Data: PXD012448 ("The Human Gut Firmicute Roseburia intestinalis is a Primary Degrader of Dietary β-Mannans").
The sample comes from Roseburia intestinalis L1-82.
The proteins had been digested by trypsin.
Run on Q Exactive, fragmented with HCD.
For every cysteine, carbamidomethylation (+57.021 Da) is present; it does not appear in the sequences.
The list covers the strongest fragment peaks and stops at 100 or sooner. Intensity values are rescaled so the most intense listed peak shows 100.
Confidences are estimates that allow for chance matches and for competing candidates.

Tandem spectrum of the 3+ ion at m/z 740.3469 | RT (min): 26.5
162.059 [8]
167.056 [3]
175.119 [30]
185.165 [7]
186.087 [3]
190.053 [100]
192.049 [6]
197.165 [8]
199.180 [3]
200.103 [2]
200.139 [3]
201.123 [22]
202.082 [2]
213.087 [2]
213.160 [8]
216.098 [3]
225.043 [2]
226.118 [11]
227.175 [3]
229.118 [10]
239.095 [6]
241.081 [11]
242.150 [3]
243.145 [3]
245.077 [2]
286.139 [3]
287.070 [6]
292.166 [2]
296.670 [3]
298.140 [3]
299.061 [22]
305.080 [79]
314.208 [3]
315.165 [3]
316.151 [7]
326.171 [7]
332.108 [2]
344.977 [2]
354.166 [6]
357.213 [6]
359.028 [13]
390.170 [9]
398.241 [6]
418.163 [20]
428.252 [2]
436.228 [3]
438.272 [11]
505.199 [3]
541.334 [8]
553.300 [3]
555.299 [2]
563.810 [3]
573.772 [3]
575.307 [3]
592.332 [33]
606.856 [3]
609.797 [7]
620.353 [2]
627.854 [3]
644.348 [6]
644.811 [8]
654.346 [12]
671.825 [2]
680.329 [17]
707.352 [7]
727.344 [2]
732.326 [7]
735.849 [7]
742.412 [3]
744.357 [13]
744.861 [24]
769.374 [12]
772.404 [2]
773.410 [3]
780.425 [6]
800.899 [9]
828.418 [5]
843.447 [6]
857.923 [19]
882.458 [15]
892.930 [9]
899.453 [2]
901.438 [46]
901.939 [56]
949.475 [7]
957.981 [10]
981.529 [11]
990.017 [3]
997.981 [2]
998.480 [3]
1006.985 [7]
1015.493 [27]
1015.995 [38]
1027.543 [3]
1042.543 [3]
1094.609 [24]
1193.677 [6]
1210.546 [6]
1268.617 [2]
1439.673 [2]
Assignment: [+42.0106]-M[+15.9949]DLSNLQAAAGSAHSDNFRR
How sure: 99%
Alternative assignments: none close
Chemical formula: C90H143N31O33S
Calculated mass: 2218.0185 Da
Precursor error: +0.2 ppm
Backbone bonds with an ion: 12 of 19
Taxon: Roseburia intestinalis
What each peak is:
175.119	y1
592.332	y4
296.670	y4^2
707.352	y5
573.772	y10^2
644.811	y12^2
680.329	y13^2
744.357	y14^2
800.899	y15^2
857.923	y16^2
901.438	y17^2
957.981	y18^2
1015.493	y19^2
190.053	b1
305.080	b2
418.163	b3
505.199	b4
732.326	b6
575.307	y4-NH3
735.849	y14-NH3^2
892.930	y17-NH3^2
949.475	y18-NH3^2
1006.985	y19-NH3^2
241.081	b2-CH4SO
287.070	b2-H2O
354.166	b3-CH4SO
162.059	a1
390.170	a3
200.103	internal QA
201.123	internal LS
202.082	internal SN
216.098	internal AGS
229.118	internal DL
242.150	internal LQ
298.140	internal DLS-H2O
315.165	internal LSN
316.151	internal DLS
428.252	internal LSNL
901.939	y17^2 iso1
1015.995	y19^2 iso1